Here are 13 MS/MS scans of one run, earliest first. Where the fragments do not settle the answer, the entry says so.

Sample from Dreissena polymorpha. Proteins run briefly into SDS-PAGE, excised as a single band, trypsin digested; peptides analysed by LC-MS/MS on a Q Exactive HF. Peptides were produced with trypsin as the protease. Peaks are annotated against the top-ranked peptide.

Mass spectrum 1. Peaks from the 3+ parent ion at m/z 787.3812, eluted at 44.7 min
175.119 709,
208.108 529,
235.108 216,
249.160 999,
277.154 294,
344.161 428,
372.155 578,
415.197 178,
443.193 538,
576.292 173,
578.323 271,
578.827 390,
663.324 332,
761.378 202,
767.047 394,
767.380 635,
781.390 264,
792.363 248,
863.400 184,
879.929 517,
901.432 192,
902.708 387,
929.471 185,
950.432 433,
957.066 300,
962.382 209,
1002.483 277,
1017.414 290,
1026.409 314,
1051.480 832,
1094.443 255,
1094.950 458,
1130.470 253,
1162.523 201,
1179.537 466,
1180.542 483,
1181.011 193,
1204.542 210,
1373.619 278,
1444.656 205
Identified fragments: 175.119 y1 +R | 576.292 y5 | 663.324 y6 +S | 792.363 y7 +E | 863.400 y8 +A | 950.432 y9 +S | 1051.480 y10 +T | 1179.537 y11 +Q | 1373.619 y13 +GH | 1444.656 y14 +A | 901.432 y17++ +SVK[Carbamyl] | 208.108 b2-H2O | 372.155 b3-NH3 | 443.193 b4-NH3 | 235.108 int YA | 1180.542 y11 M+1
Leading candidate: QPYAVSVK[Carbamyl]AGHQTSAESWGTGR (prob. 70%)
Observed mass: 2359.122 Da

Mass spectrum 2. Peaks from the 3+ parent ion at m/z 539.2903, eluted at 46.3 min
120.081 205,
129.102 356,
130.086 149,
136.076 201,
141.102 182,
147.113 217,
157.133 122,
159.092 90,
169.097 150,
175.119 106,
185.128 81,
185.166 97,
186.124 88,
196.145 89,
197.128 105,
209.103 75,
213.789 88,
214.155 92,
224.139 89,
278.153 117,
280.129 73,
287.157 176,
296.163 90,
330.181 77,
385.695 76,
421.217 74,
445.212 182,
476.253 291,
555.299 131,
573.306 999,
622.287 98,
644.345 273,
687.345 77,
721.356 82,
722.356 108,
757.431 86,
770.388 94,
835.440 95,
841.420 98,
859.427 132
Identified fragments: 147.113 y1 +K | 278.153 y2 +M | 476.253 y4 +PT | 573.306 y5 +P | 287.157 y5++ | 644.345 y6 +A | 757.431 y7 +L | 687.345 b5 | 859.427 b7 +TA | 129.102 y1-H2O | 130.086 y1-NH3 | 555.299 y5-H2O | 770.388 b6-H2O | 385.695 b6-H2O++ | 841.420 b7-H2O | 421.217 b7-H2O++ | 141.102 int AP-CO | 157.133 int AL-CO | 169.097 int AP | 185.128 int AL | 296.163 int PPT
Leading candidate: MQK[Carbamidomethyl]EITALAPPTMK (prob. 55%); or M[Carbamidomethyl]QKEITALAPPTMK (prob. 10%); or MQKE[Carbamidomethyl]ITALAPPTMK (prob. 5%)
The fragments leave the site open.
Observed mass: 1614.849 Da

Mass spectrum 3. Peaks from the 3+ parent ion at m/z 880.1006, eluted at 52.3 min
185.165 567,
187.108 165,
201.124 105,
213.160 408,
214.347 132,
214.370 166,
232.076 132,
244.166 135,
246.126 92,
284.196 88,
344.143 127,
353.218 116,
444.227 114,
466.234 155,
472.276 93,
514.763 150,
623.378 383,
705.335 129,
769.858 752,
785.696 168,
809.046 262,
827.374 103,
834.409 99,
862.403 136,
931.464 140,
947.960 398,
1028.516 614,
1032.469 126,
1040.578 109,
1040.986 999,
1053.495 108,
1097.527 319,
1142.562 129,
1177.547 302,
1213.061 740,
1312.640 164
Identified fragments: 1053.495 y9 | 705.335 y12++ +REA | 769.858 y13++ +E | 827.374 y14++ +D | 947.960 y16++ +KL | 1040.986 y18++ +GE | 1097.527 y19++ +I | 1177.547 y20++ +C[Carbamidomethyl] | 1213.061 y21++ +A | 809.046 y21+++ | 213.160 b2 +VI | 284.196 b3 +A | 444.227 b4 +C[Carbamidomethyl] | 1032.469 y18-NH3++ | 185.165 a2 | 232.076 int AC[Carbamidomethyl]
Leading candidate: VIAC[Carbamidomethyl]IGEKLDEREAGNTEAVC[Carbamidomethyl]FR selected as M+1 (prob. 90%)
Calculated monoisotopic mass: 2636.2687 Da | From protein: Triosephosphate isomerase (DPMN_130349, A0A9D4H2U0) | Organism: Dreissena polymorpha | Observed mass: 2637.280 Da (M+1 peak)

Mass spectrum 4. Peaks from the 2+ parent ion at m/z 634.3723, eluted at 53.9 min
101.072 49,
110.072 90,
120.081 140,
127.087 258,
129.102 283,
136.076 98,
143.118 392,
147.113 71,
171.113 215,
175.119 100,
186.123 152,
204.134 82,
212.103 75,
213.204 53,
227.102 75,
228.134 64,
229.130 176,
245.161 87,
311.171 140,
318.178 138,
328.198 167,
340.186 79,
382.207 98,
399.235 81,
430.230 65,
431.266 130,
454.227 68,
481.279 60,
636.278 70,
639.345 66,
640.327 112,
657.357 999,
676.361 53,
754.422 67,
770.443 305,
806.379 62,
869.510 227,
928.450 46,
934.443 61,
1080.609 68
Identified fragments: no assignments
Leading candidate: unknown
Observed mass: 1266.730 Da

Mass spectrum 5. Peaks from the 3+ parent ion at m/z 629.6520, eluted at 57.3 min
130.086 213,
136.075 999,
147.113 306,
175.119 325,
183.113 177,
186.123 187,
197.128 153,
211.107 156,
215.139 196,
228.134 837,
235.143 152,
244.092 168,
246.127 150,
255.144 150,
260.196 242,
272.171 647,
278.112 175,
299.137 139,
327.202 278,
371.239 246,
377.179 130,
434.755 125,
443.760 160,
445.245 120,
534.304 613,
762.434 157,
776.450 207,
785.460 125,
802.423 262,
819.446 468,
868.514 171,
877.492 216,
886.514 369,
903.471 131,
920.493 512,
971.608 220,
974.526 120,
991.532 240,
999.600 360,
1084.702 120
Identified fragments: 175.119 y1 +R | 272.171 y2 +P | 371.239 y3 +V | 186.123 y3++ | 534.304 y4 +Y | 920.493 y8 | 991.532 y9 +A | 228.134 b2 +IN | 327.202 b3 +V | 255.144 y2-NH3 | 903.471 y8-NH3 | 211.107 b2-NH3 | 197.128 int VP | 244.092 int NE | 278.112 int YN | 377.179 int NVY | 136.075 Y immonium
Leading candidate: INVYYNEASGGK[Carbamidomethyl]YVPR (prob. 70%)
Observed mass: 1885.934 Da

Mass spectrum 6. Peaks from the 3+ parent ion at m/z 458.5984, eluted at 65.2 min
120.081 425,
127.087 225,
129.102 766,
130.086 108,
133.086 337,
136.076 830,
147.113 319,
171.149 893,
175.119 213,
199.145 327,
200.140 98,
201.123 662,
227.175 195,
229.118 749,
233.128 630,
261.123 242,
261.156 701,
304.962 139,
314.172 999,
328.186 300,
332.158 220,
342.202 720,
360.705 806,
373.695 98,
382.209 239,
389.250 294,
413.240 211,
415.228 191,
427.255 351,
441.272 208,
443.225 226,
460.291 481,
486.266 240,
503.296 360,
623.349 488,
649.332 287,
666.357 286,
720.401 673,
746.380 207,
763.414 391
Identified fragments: 147.113 y1 +K | 261.156 y3 +GG | 503.296 y5 +AK[Carbamyl] | 666.357 y6 +Y | 763.414 y7 +P | 382.209 y7++ | 199.145 b2 +VV | 314.172 b3 +D | 427.255 b4 +L | 129.102 y1-H2O | 130.086 y1-NH3 | 415.228 y4-NH3 | 486.266 y5-NH3 | 649.332 y6-NH3 | 746.380 y7-NH3 | 373.695 y7-NH3++ | 171.149 a2 | 201.123 int DL-CO | 227.175 int LL | 229.118 int DL | 233.128 int PY-CO | 261.123 int PY | 328.186 int VDL | 332.158 int APY | 342.202 int DLL | 413.240 int DLLA | 441.272 int VDLL | 136.076 Y immonium
Leading candidate: VVDLLAPYAK[Carbamyl]GGK (prob. 90%)
Calculated monoisotopic mass: 1372.7715 Da | Precursor error: +1.4 ppm | From protein: ATP synthase subunit beta (DPMN_063231, A0A9D4HJY7) | Organism: Dreissena polymorpha | Observed mass: 1372.773 Da

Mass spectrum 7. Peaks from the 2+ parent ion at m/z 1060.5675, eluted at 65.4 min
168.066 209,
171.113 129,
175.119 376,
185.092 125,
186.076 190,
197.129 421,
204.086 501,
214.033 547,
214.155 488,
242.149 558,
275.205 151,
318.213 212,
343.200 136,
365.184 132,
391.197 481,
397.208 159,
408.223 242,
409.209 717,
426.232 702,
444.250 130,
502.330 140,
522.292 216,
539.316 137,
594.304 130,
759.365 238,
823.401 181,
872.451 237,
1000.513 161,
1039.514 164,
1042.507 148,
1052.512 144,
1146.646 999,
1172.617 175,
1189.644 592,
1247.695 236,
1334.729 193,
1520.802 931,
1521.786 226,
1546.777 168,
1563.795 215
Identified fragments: no assignments
Leading candidate: unidentified
Observed mass: 2119.120 Da

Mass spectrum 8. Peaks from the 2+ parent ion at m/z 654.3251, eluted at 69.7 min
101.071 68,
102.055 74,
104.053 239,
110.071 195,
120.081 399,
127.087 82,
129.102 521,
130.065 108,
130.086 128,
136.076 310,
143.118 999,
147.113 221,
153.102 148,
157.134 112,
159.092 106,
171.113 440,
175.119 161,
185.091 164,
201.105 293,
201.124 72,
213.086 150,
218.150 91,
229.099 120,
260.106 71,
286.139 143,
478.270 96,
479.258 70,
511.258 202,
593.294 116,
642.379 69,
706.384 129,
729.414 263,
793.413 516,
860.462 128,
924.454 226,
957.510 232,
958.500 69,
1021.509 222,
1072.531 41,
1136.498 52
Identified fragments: 147.113 y1 +K | 218.150 y2 +A | 478.270 y4 +M[Oxidation]L | 593.294 y5 +D | 706.384 y6 +L | 793.413 y7 +S | 924.454 y8 +M | 1021.509 y9 +P | 511.258 y9++ | 171.113 b2 +GI | 286.139 b3 +D | 129.102 y1-H2O | 130.086 y1-NH3 | 201.124 y2-NH3 | 642.379 y6-CH4SO | 729.414 y7-CH4SO | 957.510 y9-CH4SO | 479.258 y9-CH4SO++ | 1072.531 y10-CH4SO | 153.102 b2-H2O | 143.118 a2 | 185.091 int DP-CO | 201.105 int PM-CO | 213.086 int DP | 229.099 int PM | 104.053 M immonium
Leading candidate: GIDPMSLDM[Oxidation]LAK selected as M+1 (prob. 99%)
Calculated monoisotopic mass: 1305.6309 Da | From protein: T-complex protein 1 subunit zeta (DPMN_011215, A0A9D4N4L4) | Organism: Dreissena polymorpha | Observed mass: 1306.636 Da (M+1 peak)

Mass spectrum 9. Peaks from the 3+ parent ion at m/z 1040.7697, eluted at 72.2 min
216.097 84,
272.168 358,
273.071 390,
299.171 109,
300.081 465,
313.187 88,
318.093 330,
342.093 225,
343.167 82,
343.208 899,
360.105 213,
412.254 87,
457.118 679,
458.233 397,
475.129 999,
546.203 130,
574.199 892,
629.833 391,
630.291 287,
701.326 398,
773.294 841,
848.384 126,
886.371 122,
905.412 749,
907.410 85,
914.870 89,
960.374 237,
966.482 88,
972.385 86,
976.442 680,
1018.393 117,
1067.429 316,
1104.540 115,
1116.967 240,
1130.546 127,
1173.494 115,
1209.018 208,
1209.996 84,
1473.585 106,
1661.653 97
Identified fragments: 272.168 y2 +PR | 343.208 y3 +A | 458.233 y4 +D | 630.291 y6 +GD | 701.326 y7 +A | 848.384 y8 +F | 905.412 y9 +G | 976.442 y10 +A | 1104.540 y11 +K | 300.081 int DDS-H2O | 318.093 int DDS
Leading candidate: M[Oxidation]C[Carbamidomethyl]DDSDVAALVVDN[Deamidated]GSGMC[Carbamidomethyl]KAGFAGDDAPR selected as M+2 (prob. 80%)
Observed mass: 3119.287 Da (M+2 peak)

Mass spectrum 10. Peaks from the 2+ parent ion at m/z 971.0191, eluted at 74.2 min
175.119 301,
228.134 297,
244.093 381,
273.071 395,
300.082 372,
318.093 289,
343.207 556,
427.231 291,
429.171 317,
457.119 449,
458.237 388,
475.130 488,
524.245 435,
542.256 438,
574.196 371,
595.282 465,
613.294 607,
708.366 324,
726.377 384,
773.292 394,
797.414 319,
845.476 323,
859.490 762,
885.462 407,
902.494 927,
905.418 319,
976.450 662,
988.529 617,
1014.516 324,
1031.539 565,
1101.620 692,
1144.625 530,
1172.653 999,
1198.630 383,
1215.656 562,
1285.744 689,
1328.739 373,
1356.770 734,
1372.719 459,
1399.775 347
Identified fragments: 845.476 y7 | 902.494 y8 +G | 1031.539 y9 +E | 1144.625 y10 +I | 1215.656 y11 +A | 1328.739 y12 +L | 1399.775 y13 +A | 244.093 b3 +DAG | 429.171 b6 +AGG | 542.256 b7 +L | 613.294 b8 +A | 726.377 b9 +L | 797.414 b10 +A | 885.462 y8-NH3 | 1014.516 y9-NH3 | 1198.630 y11-NH3 | 524.245 b7-H2O | 595.282 b8-H2O | 708.366 b9-H2O | 228.134 int GGL
Leading candidate: DAGAGGLALAIEGPSK[Carbamyl]TEIK (prob. 35%)
Observed mass: 1940.024 Da

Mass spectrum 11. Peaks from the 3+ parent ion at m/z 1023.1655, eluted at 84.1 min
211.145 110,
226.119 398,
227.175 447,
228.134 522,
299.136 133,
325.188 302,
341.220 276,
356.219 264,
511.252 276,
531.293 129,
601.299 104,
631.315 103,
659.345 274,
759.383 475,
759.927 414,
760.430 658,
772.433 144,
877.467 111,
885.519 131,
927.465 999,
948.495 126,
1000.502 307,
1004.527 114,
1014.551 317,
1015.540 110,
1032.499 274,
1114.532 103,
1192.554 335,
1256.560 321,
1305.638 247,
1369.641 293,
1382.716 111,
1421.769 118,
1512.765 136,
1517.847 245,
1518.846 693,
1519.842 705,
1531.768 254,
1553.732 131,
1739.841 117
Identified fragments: 1256.560 y10 | 1369.641 y11 +L | 1553.732 y13 +AI | 1032.499 y18++ | 227.175 b2 +LL | 356.219 b3 +E | 601.299 b5 +MN | 1000.502 y18-CH4SO++
Leading candidate: LLEMNLMSAPQVADAILGNQM[Oxidation]FTHYDK selected as M+1 (prob. 90%)
Calculated monoisotopic mass: 3065.4661 Da | From protein: Clathrin heavy chain linker core motif domain-containing protein (DPMN_010658, A0A9D4N2N6) | Organism: Dreissena polymorpha | Observed mass: 3066.475 Da (M+1 peak)

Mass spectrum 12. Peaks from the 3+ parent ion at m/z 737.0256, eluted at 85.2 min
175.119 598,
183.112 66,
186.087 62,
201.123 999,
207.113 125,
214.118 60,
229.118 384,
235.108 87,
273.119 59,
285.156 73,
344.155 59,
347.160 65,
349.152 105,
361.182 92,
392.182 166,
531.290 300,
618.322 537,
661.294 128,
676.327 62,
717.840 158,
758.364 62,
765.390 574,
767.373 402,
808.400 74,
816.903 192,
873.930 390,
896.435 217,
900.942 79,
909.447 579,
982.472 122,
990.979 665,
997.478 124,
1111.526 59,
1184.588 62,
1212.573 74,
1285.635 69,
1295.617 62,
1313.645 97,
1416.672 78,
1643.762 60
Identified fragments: no assignments
Leading candidate: no confident match
Observed mass: 2208.055 Da

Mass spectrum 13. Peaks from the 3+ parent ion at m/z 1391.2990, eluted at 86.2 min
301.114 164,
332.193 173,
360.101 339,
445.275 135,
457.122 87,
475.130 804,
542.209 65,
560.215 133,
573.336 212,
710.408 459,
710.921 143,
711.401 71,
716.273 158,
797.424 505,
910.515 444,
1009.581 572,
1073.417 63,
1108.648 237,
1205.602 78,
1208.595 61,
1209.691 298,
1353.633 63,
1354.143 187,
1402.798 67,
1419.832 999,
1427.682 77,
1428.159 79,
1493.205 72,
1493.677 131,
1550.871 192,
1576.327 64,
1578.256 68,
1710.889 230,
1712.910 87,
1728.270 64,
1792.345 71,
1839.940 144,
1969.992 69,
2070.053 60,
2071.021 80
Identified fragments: 332.193 y3 +NAK | 445.275 y4 +L | 573.336 y5 +Q | 797.424 y7 +SH | 910.515 y8 +L | 1009.581 y9 +V | 1108.648 y10 +V | 1209.691 y11 +T | 1419.832 y13 +PL | 1550.871 y14 +M | 1710.889 y15 +C[Carbamidomethyl] | 1839.940 y16 +E | 2070.053 y18 +TE | 1353.633 y24++ | 360.101 b3 +DED | 475.130 b4 +D | 716.273 b7 +IGA | 1073.417 b11 | 1402.798 y13-NH3 | 457.122 b4-H2O | 301.114 int GDQ | 1354.143 y24++ M+1
Leading candidate: DEDDIGAGDQGLMFGYATDETEEC[Carbamidomethyl]MPLTVVLSHQLNAK selected as M+2 (prob. 95%)
Calculated monoisotopic mass: 4168.8551 Da | From protein: S-adenosylmethionine synthase (DPMN_024154, A0A9D4RC16) | Organism: Dreissena polymorpha | Observed mass: 4170.875 Da (M+2 peak)